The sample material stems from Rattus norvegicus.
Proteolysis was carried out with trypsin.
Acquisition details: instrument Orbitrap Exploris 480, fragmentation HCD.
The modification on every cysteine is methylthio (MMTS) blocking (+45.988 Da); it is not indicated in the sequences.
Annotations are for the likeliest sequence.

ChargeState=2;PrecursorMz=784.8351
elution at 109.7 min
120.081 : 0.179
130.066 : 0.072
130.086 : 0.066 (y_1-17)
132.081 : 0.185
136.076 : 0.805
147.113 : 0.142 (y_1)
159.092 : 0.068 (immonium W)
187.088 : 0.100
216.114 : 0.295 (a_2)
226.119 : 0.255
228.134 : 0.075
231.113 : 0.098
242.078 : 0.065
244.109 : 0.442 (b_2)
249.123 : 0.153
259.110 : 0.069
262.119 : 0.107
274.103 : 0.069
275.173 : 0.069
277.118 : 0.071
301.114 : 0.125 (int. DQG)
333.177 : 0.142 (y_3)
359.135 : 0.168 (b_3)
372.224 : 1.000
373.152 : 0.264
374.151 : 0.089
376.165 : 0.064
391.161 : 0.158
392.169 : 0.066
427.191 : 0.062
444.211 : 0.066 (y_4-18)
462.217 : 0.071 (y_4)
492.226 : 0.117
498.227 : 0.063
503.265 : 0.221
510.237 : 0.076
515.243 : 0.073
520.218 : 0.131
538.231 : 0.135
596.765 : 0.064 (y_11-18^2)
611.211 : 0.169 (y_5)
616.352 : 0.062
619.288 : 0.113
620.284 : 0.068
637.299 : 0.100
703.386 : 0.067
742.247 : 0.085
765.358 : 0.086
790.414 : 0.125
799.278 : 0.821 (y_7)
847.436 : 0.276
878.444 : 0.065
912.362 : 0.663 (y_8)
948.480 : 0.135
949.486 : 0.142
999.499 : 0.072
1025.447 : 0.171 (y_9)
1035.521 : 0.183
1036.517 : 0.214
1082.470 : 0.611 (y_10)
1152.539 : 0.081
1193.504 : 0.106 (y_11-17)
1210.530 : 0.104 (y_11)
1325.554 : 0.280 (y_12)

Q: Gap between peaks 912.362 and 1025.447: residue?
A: The gap equals 113.085 and corresponds to leucine or isoleucine (L/I), which has a residue mass of 113.084.

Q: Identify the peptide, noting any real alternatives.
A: GWDQGLLGMCEGEK - firm

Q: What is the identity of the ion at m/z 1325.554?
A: m/z 1325.554 corresponds to y_12, i.e. the last 12 residues (DQGLLGMCEGEK), charge 1+.

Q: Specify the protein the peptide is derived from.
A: peptidylprolyl isomerase (Fkbp2, D3ZZR9), residues 148 to 161; number of other genes with the same peptide: 2.

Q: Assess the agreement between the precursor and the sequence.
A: +5.6 ppm, based on a calculated m/z of 784.8307.

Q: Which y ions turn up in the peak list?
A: y1, y3, y4, y5, y7, y8, y9, y10, y11 and y12.